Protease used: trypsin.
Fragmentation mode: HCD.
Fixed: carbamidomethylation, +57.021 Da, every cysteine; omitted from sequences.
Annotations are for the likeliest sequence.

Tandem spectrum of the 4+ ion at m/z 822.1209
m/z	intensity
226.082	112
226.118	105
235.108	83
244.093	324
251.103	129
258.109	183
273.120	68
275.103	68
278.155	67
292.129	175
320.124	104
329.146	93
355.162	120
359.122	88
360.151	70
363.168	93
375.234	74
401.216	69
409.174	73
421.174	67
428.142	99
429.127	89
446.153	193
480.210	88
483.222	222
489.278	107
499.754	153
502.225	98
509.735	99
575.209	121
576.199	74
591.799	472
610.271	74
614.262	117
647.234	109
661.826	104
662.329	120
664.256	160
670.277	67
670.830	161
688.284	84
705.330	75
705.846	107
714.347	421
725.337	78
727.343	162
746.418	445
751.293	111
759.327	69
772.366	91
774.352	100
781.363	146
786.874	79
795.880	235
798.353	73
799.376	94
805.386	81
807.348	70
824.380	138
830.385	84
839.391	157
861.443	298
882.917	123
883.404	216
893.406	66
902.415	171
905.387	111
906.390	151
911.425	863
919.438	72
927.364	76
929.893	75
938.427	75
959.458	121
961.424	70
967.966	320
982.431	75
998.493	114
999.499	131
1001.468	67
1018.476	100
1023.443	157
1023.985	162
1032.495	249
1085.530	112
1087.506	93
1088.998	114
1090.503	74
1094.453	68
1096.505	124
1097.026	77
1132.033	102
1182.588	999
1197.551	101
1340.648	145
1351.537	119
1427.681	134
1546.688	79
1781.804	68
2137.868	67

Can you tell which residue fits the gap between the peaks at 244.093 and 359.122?
The spacing of 115.029 matches aspartate (D), whose residue mass is 115.027.

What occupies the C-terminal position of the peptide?
Arginine, symbol R.

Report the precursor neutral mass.
It is 3284.454 Da, since (m/z − 1.00728) × 4 gives that value.

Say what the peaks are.
1182.588  y11
911.425  y18^2
591.799  y11^2
746.418  y7
714.347  y14^2
244.093  b2
967.966  y19^2
861.443  y8
1032.495  y20^2
795.880  y15^2
446.153  b4
258.109  internal QE
902.415  y18-H2O^2
1023.985  y20-NH3^2
670.830  y13^2
664.256  b6
839.391  y16^2
499.754  y9^2
1340.648  y13
1427.681  y14
999.499  y9 M+1
251.103  internal SY
1096.505  y21^2
882.917  y17^2
575.209  b5-H2O
959.458  y19-NH3^2
662.329  y13-NH3^2
1351.537  b13
998.493  y9
226.082  b2-H2O
1085.530  y10
751.293  b7
647.234  b6-NH3
489.278  y4
705.846  y14-NH3^2
661.826  y13-H2O^2
1132.033  y22^2
428.142  b4-H2O
329.146  internal AQE
1087.506  y21-H2O^2
429.127  b4-NH3
359.122  b3
830.385  y16-H2O^2
235.108  internal SF
786.874  y15-H2O^2
705.330  y14-H2O^2
375.234  y3
576.199  b5-NH3
409.174  internal YSGT
360.151  internal SSGQ
1094.453  b11
273.120  internal SGQ
421.174  internal DSFA

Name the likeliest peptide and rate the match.
1. NEDSFASSGQAQELGSSYSGTPSHDGTVNSLR: 0.99

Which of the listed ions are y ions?
y3, y4, y7, y8, y9, y10, y11, y13, y14, y15, y16, y17, y18, y19, y20, y21 and y22.

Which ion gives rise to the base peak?
Peak m/z 1182.588 -> y11: the last 11 residues (PSHDGTVNSLR), charge 1+.